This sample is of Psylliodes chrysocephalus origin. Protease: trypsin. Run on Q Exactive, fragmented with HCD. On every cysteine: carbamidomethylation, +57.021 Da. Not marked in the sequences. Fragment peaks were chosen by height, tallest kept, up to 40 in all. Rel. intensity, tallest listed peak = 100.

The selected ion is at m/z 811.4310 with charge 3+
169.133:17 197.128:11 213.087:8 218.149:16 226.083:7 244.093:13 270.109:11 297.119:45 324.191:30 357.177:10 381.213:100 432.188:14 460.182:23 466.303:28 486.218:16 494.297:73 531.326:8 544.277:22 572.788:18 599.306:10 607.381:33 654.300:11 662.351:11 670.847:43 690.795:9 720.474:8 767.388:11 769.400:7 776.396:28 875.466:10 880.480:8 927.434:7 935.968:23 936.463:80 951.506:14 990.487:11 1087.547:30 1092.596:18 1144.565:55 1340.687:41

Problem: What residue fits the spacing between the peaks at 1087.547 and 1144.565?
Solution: The gap comes to 57.018. The residue that fits is glycine (G), residue mass 57.021.

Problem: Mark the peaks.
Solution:
218.149 → y2 +AK
662.351 → y6
776.396 → y7 +N
875.466 → y8 +V
990.487 → y9 +D
1087.547 → y10 +P
544.277 → y10^2
1144.565 → y11 +G
572.788 → y11^2
1340.687 → y13 +PV
670.847 → y13^2
324.191 → b3 +[-17.0265]-QIV
381.213 → b4 +G
494.297 → b5 +L
607.381 → b6 +I
1092.596 → b10
197.128 → a2
466.303 → a5
213.087 → internal PD
226.083 → internal EN-18
244.093 → internal EN
270.109 → internal GPD
357.177 → internal LEN
460.182 → internal DVNM
486.218 → internal LENE

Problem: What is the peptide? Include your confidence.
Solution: [-17.0265]-QIVGLILENEPVGPDVNMEAIAK [0.99]

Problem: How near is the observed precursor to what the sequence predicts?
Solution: A theoretical m/z of 811.4296 puts the error at +1.8 ppm.